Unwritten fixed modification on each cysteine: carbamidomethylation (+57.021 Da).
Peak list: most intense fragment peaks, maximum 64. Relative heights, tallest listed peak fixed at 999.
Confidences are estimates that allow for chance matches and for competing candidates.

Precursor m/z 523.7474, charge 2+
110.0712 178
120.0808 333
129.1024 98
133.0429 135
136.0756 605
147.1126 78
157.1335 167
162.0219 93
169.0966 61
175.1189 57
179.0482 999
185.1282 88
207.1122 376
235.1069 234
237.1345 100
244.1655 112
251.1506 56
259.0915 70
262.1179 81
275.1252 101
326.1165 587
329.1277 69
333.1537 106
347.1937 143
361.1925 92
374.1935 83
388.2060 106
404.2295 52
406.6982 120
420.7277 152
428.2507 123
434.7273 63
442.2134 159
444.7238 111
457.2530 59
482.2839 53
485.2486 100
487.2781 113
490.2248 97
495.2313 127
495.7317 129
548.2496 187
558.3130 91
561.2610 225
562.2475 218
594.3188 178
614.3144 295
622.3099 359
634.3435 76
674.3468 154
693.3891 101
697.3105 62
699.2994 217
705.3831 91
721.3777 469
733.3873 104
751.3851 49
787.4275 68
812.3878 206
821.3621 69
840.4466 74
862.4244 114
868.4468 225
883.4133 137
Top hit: YALHHVFC
Probability correct: 99%
Mods: only the fixed ones
Molecular formula: C49H67N13O11S
Monoisotopic mass: 1045.4804 Da
Precursor error: -0.1 ppm
Intensity explained: 66%
Ion assignments: 110.0712 H immonium, 120.0808 F immonium, 133.0429 C(cam) immonium, 136.0756 Y immonium, 157.1335 int. AL-CO, 179.0482 y1, 185.1282 int. AL, 207.1122 a2, 235.1069 b2, 237.1345 int. HV, 251.1506 int. LH, 275.1252 int. HH, 326.1165 y2, 361.1925 b6²⁺, 374.1935 int. HHV, 388.2060 int. LHH, 406.6982 y6²⁺, 434.7273 b7²⁺, 442.2134 y7²⁺, 457.2530 a4, 485.2486 b4, 487.2781 int. LHHV, 562.2475 y4, 594.3188 a5, 622.3099 b5, 693.3891 a6, 699.2994 y5, 721.3777 b6, 812.3878 y6, 840.4466 a7, 868.4468 b7

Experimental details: Sample details: run type: standard; material: synthetic tryptic peptide pool. Peptides were fragmented with HCD and the spectra were recorded on Orbitrap Fusion ETD. These are synthetic peptides, not a digest.